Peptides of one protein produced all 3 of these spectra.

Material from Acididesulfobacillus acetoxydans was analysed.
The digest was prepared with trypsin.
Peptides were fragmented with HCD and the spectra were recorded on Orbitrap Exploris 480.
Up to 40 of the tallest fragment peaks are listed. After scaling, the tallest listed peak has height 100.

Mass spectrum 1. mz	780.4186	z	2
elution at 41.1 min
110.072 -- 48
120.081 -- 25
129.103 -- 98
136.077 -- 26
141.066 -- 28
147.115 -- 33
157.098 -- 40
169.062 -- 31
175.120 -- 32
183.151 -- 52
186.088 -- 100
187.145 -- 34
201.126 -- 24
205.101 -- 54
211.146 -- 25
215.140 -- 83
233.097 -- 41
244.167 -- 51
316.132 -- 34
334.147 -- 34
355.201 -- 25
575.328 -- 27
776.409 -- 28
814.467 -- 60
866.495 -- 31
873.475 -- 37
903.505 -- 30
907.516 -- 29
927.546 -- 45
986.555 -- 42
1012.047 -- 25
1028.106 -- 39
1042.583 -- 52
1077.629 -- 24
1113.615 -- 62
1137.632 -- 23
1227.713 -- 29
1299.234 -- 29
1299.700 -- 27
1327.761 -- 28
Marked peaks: y1 147.12; y2 244.17; y8 814.47; y9 927.55; y10 1042.58; y11 1113.62; y13 1327.76; b2 233.10; b3 334.15; y1-H2O 129.10; y3-H2O 355.20; b3-H2O 316.13; a2 205.10
Leading candidate: TMTLADLGLSALEPK
Reliability: 90%
Lower-ranked matches: n/a

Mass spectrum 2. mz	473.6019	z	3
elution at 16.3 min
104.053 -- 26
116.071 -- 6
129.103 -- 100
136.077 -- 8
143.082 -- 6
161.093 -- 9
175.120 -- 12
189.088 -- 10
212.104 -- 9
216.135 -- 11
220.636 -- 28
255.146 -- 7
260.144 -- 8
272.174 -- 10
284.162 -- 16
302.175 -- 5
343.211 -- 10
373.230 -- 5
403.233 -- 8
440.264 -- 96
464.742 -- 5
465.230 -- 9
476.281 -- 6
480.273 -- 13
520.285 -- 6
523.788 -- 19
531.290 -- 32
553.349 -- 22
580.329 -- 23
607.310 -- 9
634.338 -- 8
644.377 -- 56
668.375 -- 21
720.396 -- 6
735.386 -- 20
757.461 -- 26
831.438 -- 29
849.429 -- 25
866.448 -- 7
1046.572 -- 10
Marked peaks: y1 175.12; y2 272.17; y3 343.21; y4 440.26; y4++ 220.64; y5 553.35; y6 668.38; y7 831.44; y8++ 480.27; y9 1046.57; y9++ 523.79; y10++ 580.33; y11++ 644.38; b2 260.14; b3 373.23; b7 866.45; y2-NH3 255.15; b7-NH3 849.43; SK internal 216.14; imm M 104.05; imm Y 136.08
Leading candidate: MKISKYDLPAPR
Reliability: 99%
Lower-ranked matches: n/a
Probable second peptide in the scan: STLLQVER (2+, m/z 473.27): b2 189.09; b3 302.18; y3 403.23; y4 531.29; y6 757.46

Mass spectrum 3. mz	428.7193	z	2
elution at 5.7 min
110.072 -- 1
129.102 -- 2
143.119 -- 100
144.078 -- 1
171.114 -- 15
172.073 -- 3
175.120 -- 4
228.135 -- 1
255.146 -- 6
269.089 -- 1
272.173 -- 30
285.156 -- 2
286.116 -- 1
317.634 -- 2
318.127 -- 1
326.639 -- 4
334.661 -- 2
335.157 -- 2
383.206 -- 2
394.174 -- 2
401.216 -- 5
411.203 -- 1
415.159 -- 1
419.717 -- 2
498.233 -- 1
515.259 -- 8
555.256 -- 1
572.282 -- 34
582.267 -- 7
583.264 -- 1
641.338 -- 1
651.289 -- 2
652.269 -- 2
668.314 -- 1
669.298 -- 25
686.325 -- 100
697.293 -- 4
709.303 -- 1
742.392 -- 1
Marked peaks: y1 175.12; y2 272.17; y3 401.22; y4 515.26; y5 572.28; y6 686.33; b2 171.11; b3 285.16; y2-NH3 255.15; y3-H2O 383.21; y4-NH3 498.23; y5-NH3 555.26; y6-H2O 668.31; y6-NH3 669.30; y6-H2O++ 334.66; y6-NH3++ 335.16; a2 143.12; p-H2O++ 419.72; NG-CO internal 144.08; NG internal 172.07; IN internal 228.14; NGN internal 286.12; NGNE internal 415.16
Leading candidate: GINGNEPR
Reliability: 99%
Lower-ranked matches: n/a

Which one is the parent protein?
Electron transfer flavoprotein subunit beta (DEACI_0459, A0A8S0X370).

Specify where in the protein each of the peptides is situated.
GINGNEPR (179-186), TMTLADLGLSALEPK (203-217), MKISKYDLPAPR (218-229).

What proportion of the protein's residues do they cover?
35/257 residues (14%).